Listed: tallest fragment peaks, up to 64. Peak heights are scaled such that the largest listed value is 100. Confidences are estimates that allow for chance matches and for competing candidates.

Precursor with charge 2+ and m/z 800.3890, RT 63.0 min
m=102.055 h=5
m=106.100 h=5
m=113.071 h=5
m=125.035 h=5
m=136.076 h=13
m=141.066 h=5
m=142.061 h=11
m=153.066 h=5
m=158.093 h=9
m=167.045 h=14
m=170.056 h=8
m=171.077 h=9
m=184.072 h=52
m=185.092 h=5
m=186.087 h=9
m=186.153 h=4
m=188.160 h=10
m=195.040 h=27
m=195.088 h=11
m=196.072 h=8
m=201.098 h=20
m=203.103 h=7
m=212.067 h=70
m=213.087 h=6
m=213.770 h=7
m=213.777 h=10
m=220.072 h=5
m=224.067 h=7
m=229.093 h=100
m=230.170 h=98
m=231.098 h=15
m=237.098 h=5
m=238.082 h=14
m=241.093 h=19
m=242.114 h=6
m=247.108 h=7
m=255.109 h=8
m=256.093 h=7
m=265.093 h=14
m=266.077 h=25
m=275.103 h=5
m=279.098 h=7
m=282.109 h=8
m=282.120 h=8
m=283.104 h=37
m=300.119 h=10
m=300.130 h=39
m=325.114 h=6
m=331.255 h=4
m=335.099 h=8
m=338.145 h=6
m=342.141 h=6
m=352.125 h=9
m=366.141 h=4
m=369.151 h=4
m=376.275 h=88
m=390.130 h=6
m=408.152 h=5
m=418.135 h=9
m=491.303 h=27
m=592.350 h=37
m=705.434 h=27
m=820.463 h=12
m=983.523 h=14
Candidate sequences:
- NNASTEYDLTDK[TMT6plex] - 0.99
Precursor mass error: +0.5 ppm; Bonds covered: 8 of 11; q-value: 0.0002; Measured neutral mass: 1598.763 Da
Fragment ions:
376.28,y1
491.30,y2
592.35,y3
705.43,y4
820.46,y5
983.52,y6
229.09,b2
300.13,b3
212.07,b2-NH3
282.12,b3-H2O
283.10,b3-NH3
369.15,b4-H2O
201.10,a2
158.09,int. NA-CO
186.09,int. NA
203.10,int. TE-CO
213.09,int. TE-H2O
231.10,int. TE
279.10,int. YD
102.06,immonium E
136.08,immonium Y
230.17,cleaved tag

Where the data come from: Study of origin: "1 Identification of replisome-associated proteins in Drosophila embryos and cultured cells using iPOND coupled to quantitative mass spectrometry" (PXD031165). The origin of the sample is Drosophila melanogaster. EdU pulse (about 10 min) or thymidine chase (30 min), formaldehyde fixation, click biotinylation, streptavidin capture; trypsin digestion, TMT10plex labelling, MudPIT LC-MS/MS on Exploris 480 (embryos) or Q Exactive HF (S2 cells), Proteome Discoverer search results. Conditions of this sample: material: whole embryos; time: 3-5 h after egg laying (post-MZT); extract: iPOND streptavidin pull-down of EdU-labelled nascent chromatin; multiplexed conditions: EdU pulse and thymidine chase replicates. Enzymatic digestion was performed using trypsin. Fragmentation type: HCD.